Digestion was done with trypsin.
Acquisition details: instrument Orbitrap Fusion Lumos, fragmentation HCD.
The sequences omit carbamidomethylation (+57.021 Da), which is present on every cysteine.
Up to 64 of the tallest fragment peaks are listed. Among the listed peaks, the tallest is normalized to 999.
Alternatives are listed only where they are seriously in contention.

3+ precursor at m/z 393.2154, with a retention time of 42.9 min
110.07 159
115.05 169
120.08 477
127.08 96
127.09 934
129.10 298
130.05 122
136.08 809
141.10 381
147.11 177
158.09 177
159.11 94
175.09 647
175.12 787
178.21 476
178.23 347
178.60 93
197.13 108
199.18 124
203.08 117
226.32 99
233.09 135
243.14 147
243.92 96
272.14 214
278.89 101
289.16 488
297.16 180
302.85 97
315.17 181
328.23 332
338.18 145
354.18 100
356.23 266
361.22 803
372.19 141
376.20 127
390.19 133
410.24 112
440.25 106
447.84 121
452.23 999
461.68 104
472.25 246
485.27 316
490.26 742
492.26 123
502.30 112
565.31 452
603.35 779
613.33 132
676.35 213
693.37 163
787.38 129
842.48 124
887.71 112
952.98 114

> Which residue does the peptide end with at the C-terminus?
R = arginine.

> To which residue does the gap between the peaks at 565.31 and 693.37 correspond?
The residue matching the gap of 128.06 is glutamine (Q), residue mass 128.06.

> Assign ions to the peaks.
175.12 -> y1 | 289.16 -> y2 | 452.23 -> y3 | 565.31 -> y4 | 693.37 -> y5 | 356.23 -> b2 | 485.27 -> b3 | 243.14 -> b3 2+ | 613.33 -> b4 | 158.09 -> y1-NH3 | 272.14 -> y2-NH3 | 676.35 -> y5-NH3 | 328.23 -> a2 | 136.08 -> imm. Y

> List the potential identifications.
K(+114.04)LEQLYNR
Certainty: firm, 99%

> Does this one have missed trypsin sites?
None present.

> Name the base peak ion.
The identity of the m/z 452.23 peak is y3: the last 3 residues (YNR), charge 1+.